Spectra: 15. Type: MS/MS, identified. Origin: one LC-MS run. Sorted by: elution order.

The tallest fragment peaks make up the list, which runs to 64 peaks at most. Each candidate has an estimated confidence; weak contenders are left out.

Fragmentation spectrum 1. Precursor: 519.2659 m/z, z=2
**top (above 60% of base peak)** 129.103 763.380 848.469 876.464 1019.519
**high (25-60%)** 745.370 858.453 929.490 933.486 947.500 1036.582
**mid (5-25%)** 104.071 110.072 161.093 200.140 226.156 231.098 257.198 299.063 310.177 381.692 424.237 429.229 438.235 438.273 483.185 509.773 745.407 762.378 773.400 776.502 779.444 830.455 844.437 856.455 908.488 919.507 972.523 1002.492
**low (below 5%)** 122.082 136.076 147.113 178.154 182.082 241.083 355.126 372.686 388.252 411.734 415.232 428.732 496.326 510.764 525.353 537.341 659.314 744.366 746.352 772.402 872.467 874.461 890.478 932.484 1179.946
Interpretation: EENQVKKY
Est. probability: 90%
Formula: C45H72N12O16 | Matched intensity: 9% | Bond coverage: 6 of 7 | Neutral mass: 1036.517 Da
Peak annotations: 182.082 [y1], 310.177 [y2], 438.273 [y3], 537.341 [y4], 779.444 [y6], 908.488 [y7], 856.455 [b7], 428.732 [b7²⁺], 890.478 [y7-H2O], 241.083 [b2-H2O], 355.126 [b3-H2O], 483.185 [b4-H2O], 231.098 [a2], 136.076 [imm(Y)]

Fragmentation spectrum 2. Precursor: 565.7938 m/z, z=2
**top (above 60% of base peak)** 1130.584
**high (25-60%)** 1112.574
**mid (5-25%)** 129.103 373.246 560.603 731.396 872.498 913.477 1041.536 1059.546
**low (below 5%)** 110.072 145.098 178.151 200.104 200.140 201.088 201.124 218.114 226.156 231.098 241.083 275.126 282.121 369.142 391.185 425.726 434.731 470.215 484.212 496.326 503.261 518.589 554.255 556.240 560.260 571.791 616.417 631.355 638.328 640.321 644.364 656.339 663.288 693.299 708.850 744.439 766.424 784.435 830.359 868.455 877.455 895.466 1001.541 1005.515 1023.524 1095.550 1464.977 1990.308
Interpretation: EEQLRKEQA
Est. probability: 90%
Formula: C46H79N15O18 | Matched intensity: 52% | Bond coverage: 8 of 8 | Neutral mass: 1129.573 Da
Peak annotations: 218.114 [y2], 631.355 [y5], 744.439 [y6], 872.498 [y7], 1001.541 [y8], 656.339 [b5], 784.435 [b6], 913.477 [b7], 1041.536 [b8], 200.104 [y2-H2O], 201.088 [y2-NH3], 241.083 [b2-H2O], 369.142 [b3-H2O], 638.328 [b5-H2O], 766.424 [b6-H2O], 895.466 [b7-H2O], 1023.524 [b8-H2O], 231.098 [a2], 1130.584 [precursor]

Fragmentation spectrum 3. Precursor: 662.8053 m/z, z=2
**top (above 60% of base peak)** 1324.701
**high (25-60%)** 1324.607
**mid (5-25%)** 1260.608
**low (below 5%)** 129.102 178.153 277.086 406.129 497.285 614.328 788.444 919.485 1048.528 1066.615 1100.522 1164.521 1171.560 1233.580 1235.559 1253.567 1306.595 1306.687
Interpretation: M(ox)EEMYKKAHAA
Est. probability: 90%
Formula: C56H89N15O18S2 | Matched intensity: 33% | Bond coverage: 6 of 10 | Neutral mass: 1323.596 Da
Peak annotations: 497.285 [y5], 788.444 [y7], 919.485 [y8], 1048.528 [y9], 277.086 [b2], 406.129 [b3], 1164.521 [b9], 1235.559 [b10], 1100.522 [b9-CH4SO], 1171.560 [b10-CH4SO], 1324.607 [precursor]

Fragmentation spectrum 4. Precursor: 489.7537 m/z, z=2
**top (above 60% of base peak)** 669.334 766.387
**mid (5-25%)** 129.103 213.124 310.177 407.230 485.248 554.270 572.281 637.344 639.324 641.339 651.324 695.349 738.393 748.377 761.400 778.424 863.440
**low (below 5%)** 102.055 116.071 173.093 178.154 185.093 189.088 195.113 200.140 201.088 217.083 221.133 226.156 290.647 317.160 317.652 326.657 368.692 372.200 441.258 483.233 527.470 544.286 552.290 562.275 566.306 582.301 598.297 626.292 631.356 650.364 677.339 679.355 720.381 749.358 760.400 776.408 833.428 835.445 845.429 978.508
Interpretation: AEQRSPPPP
Est. probability: 99%
Formula: C42H67N13O14 | Matched intensity: 79% | Bond coverage: 7 of 8 | Neutral mass: 977.493 Da
Peak annotations: 116.071 [y1], 213.124 [y2], 310.177 [y3], 407.230 [y4], 650.364 [y6], 778.424 [y7], 201.088 [b2], 485.248 [b4], 572.281 [b5], 669.334 [b6], 766.387 [b7], 863.440 [b8], 195.113 [y2-H2O], 761.400 [y7-NH3], 554.270 [b5-H2O], 651.324 [b6-H2O], 326.657 [b6-NH3²⁺], 748.377 [b7-H2O], 749.358 [b7-NH3], 845.429 [b8-H2O], 173.093 [a2], 544.286 [a5], 641.339 [a6], 738.393 [a7], 835.445 [a8], 978.508 [precursor], 185.093 [int. SP], 372.200 [int. QRS], 102.055 [imm(E)]

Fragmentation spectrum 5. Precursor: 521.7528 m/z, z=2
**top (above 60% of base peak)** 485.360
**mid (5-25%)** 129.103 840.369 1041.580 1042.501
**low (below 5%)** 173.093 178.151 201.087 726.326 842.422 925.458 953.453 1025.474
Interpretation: AEKEMHNLA
Est. probability: 90%
Formula: C43H71N13O15S | Matched intensity: 19% | Bond coverage: 4 of 8 | Neutral mass: 1041.491 Da
Peak annotations: 842.422 [y7], 201.087 [b2], 726.326 [b6], 840.369 [b7], 953.453 [b8], 173.093 [a2], 925.458 [a8], 1042.501 [precursor]

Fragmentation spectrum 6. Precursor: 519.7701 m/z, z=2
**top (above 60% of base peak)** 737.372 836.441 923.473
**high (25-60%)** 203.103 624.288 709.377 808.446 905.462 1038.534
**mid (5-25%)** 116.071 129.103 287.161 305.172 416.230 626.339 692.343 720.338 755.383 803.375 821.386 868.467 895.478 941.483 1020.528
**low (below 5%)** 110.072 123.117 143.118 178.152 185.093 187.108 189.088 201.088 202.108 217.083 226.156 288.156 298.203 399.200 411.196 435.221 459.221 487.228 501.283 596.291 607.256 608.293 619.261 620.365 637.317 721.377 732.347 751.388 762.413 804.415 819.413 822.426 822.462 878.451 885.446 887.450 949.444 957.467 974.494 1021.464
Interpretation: SENRHLVSP
Est. probability: 99%
Formula: C43H71N15O15 | Matched intensity: 75% | Bond coverage: 6 of 8 | Neutral mass: 1037.526 Da
Peak annotations: 116.071 [y1], 203.103 [y2], 822.462 [y7], 217.083 [b2], 487.228 [b4], 624.288 [b5], 737.372 [b6], 836.441 [b7], 923.473 [b8], 185.093 [y2-H2O], 607.256 [b5-NH3], 720.338 [b6-NH3], 819.413 [b7-NH3], 905.462 [b8-H2O], 189.088 [a2], 596.291 [a5], 709.377 [a6], 808.446 [a7], 895.478 [a8], 1038.534 [precursor], 187.108 [int. VS], 110.072 [imm(H)]

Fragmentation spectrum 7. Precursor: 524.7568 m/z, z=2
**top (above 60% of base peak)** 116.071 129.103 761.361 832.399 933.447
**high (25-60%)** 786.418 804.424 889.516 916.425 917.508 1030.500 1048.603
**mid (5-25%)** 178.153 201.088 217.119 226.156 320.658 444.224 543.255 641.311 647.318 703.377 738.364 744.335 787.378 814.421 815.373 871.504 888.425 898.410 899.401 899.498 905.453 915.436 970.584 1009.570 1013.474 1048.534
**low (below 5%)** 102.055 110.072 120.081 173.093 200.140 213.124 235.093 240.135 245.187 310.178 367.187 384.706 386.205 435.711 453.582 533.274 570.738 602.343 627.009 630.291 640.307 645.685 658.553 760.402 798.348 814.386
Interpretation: KEQFNNATP
Est. probability: 99%
Formula: C45H69N13O16 | Matched intensity: 49% | Bond coverage: 6 of 8 | Neutral mass: 1047.499 Da
Peak annotations: 116.071 [y1], 217.119 [y2], 386.205 [b3], 533.274 [b4], 647.318 [b5], 761.361 [b6], 832.399 [b7], 933.447 [b8], 240.135 [b2-H2O], 630.291 [b5-NH3], 744.335 [b6-NH3], 814.386 [b7-H2O], 815.373 [b7-NH3], 915.436 [b8-H2O], 916.425 [b8-NH3], 905.453 [a8], 173.093 [int. AT], 102.055 [imm(E)], 120.081 [imm(F)]

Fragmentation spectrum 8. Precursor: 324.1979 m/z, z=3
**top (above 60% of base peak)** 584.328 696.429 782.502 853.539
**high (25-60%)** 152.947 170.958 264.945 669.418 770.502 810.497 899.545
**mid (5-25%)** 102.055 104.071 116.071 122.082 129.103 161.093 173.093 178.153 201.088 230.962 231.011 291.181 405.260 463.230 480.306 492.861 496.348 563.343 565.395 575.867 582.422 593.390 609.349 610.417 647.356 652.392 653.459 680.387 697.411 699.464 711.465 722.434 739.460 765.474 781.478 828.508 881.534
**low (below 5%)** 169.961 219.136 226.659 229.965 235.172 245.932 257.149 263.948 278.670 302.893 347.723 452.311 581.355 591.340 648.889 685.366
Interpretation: AEARRILAA
Est. probability: 99%
Formula: C41H75N15O12 | Matched intensity: 50% | Bond coverage: 7 of 8 | Neutral mass: 969.572 Da
Peak annotations: 161.093 [y2], 699.464 [y6], 770.502 [y7], 899.545 [y8], 201.088 [b2], 584.328 [b5], 697.411 [b6], 810.497 [b7], 881.534 [b8], 680.387 [b6-NH3], 173.093 [a2], 669.418 [a6], 782.502 [a7], 853.539 [a8], 102.055 [imm(E)]

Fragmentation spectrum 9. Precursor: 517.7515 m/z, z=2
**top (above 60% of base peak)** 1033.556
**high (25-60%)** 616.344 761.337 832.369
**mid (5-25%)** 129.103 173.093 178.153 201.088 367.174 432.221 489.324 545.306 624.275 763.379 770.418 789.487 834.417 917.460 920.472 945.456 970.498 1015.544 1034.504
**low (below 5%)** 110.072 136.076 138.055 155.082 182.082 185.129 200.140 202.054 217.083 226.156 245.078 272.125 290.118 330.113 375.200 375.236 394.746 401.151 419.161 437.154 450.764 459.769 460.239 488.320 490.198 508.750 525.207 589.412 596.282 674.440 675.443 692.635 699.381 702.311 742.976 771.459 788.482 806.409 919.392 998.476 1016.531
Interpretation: AEAM(ox)ALGREA
Est. probability: 99%
Formula: C41H71N13O16S | Matched intensity: 34% | Bond coverage: 7 of 9 | Neutral mass: 1033.488 Da
Peak annotations: 375.200 [y3], 432.221 [y4], 545.306 [y5], 616.344 [y6], 763.379 [y7], 834.417 [y8], 201.088 [b2], 272.125 [b3], 419.161 [b4], 490.198 [b5], 945.456 [b9], 699.381 [y7-CH4SO], 770.418 [y8-CH4SO], 401.151 [b4-H2O], 173.093 [a2], 917.460 [a9], 508.750 [precursor-H2O²⁺], 1034.504 [precursor], 290.118 [int. AM(ox)A]

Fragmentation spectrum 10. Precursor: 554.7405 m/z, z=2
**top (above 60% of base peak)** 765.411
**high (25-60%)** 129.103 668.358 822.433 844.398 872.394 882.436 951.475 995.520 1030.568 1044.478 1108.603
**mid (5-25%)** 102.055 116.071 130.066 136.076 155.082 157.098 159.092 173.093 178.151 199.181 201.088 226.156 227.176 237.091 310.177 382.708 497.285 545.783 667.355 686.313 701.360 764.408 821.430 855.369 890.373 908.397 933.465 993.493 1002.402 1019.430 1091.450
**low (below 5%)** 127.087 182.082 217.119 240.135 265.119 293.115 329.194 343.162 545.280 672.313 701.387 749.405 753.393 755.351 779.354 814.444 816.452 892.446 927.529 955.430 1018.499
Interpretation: AEEKNNWM(ox)A
Est. probability: 99%
Formula: C46H69N13O17S | Matched intensity: 21% | Bond coverage: 5 of 8 | Neutral mass: 1107.466 Da
Peak annotations: 237.091 [y2], 779.354 [y6], 908.397 [y7], 201.088 [b2], 686.313 [b6], 872.394 [b7], 1019.430 [b8], 855.369 [b7-NH3], 955.430 [b8-CH4SO], 1002.402 [b8-NH3], 173.093 [a2], 844.398 [a7], 102.055 [imm(E)], 159.092 [imm(W)]

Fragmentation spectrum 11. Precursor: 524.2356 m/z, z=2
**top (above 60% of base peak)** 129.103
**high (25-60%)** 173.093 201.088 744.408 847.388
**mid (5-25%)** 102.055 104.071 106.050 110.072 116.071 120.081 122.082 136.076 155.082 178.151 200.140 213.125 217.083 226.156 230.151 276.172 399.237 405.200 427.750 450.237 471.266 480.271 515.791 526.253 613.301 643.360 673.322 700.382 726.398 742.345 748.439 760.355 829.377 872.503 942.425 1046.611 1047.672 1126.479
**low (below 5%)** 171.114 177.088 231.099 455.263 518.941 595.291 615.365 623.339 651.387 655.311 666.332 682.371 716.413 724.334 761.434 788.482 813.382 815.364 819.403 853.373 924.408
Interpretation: AESSFKYES
Est. probability: 99%
Formula: C46H66N10O18 | Matched intensity: 38% | Bond coverage: 6 of 8 | Neutral mass: 1046.457 Da
Peak annotations: 106.050 [y1], 526.253 [y4], 673.322 [y5], 760.355 [y6], 847.388 [y7], 201.088 [b2], 813.382 [b7], 942.425 [b8], 217.083 [y2-H2O], 655.311 [y5-H2O], 742.345 [y6-H2O], 829.377 [y7-H2O], 924.408 [b8-H2O], 173.093 [a2], 450.237 [int. SSFK], 102.055 [imm(E)], 120.081 [imm(F)], 136.076 [imm(Y)]

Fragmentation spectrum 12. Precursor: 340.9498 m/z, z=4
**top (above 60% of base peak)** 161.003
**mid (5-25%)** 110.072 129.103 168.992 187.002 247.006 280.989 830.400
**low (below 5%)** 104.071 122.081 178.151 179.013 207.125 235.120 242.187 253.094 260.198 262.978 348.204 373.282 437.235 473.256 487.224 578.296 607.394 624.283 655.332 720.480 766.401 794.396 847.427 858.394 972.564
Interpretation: KM(ox)LDHPHIIKL
Est. probability: 90%
Formula: C62H105N17O15S | Matched intensity: 11% | Bond coverage: 4 of 10 | Neutral mass: 1359.770 Da
Peak annotations: 260.198 [y2], 373.282 [y3], 720.480 [y6], 972.564 [y8], 242.187 [y2-H2O], 487.224 [b4-NH3], 624.283 [b5-NH3], 858.394 [b7-NH3], 110.072 [imm(H)]

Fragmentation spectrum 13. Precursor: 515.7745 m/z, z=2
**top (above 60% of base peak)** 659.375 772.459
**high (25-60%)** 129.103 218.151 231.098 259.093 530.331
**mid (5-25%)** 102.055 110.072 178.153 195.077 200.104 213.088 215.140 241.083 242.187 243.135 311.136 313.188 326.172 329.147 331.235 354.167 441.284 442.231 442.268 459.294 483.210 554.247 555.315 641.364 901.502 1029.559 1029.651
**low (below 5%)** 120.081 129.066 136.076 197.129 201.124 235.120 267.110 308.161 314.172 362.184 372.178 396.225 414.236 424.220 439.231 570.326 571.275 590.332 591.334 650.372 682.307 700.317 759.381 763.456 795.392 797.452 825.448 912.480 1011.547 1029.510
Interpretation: EEIEAQIKA
Est. probability: 99%
Formula: C44H75N11O17 | Matched intensity: 77% | Bond coverage: 7 of 8 | Neutral mass: 1029.534 Da
Peak annotations: 218.151 [y2], 331.235 [y3], 459.294 [y4], 530.331 [y5], 659.375 [y6], 772.459 [y7], 901.502 [y8], 259.093 [b2], 372.178 [b3], 700.317 [b6], 201.124 [y2-NH3], 441.284 [y4-H2O], 442.268 [y4-NH3], 641.364 [y6-H2O], 241.083 [b2-H2O], 354.167 [b3-H2O], 483.210 [b4-H2O], 554.247 [b5-H2O], 682.307 [b6-H2O], 795.392 [b7-H2O], 102.055 [a1], 231.098 [a2], 200.104 [int. AQ], 215.140 [int. EI-CO], 242.187 [int. IK], 243.135 [int. EI], 311.136 [int. EAQ-H2O], 313.188 [int. AQI], 314.172 [int. IEA], 329.147 [int. EAQ], 442.231 [int. IEAQ]

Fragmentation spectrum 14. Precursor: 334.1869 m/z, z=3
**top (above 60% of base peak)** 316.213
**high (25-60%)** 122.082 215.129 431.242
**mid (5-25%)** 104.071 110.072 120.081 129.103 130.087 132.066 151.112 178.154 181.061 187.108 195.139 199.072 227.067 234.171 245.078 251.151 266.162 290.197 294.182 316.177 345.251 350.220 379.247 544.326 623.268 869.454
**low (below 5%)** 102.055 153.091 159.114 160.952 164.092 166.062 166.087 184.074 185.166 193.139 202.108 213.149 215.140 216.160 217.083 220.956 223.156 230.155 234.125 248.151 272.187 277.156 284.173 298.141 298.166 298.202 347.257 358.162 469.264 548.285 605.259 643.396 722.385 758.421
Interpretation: IEDVIHKF
Est. probability: 99%
Formula: C47H73N11O13 | Matched intensity: 23% | Bond coverage: 6 of 7 | Neutral mass: 999.539 Da
Peak annotations: 166.087 [y1], 294.182 [y2], 431.242 [y3], 544.326 [y4], 643.396 [y5], 758.421 [y6], 358.162 [b3], 277.156 [y2-NH3], 869.454 [y7-H2O], 215.140 [a2], 350.220 [int. VIH], 379.247 [int. IHK], 102.055 [imm(E)], 110.072 [imm(H)], 120.081 [imm(F)]

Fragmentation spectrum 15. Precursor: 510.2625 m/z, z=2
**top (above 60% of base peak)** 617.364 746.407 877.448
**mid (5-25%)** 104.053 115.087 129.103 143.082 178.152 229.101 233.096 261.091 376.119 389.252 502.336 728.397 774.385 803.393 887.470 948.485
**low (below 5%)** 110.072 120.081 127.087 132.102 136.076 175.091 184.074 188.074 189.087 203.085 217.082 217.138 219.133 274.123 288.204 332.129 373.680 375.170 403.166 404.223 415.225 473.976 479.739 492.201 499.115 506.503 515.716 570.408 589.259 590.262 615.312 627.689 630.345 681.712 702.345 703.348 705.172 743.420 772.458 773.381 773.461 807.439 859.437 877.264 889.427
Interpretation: AAMEDLTRL
Est. probability: 99%
Formula: C42H74N12O15S | Matched intensity: 75% | Bond coverage: 8 of 8 | Neutral mass: 1018.510 Da
Peak annotations: 132.102 [y1], 288.204 [y2], 389.252 [y3], 502.336 [y4], 617.364 [y5], 746.407 [y6], 877.448 [y7], 948.485 [y8], 143.082 [b2], 274.123 [b3], 403.166 [b4], 728.397 [y6-H2O], 859.437 [y7-H2O], 115.087 [a2], 375.170 [a4], 175.091 [int. AM-CO], 203.085 [int. AM], 233.096 [int. ME-CO], 261.091 [int. ME], 332.129 [int. AME], 376.119 [int. MED], 104.053 [imm(M)]

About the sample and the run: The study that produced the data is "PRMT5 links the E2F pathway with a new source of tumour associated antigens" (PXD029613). Sample origin: Homo sapiens. Immunopeptidomics of HLA class I peptides from HCT116 colon cancer cells treated with the PRMT5 inhibitor T1-44 or DMSO vehicle. The aim is to find retained-intron-derived peptides presented on MHC class I after PRMT5 inhibition. Recorded for this sample: strain: HCT116; material: colon cancer cells. Enzyme: none (no digestion step). Spectrometer: Orbitrap Fusion Lumos.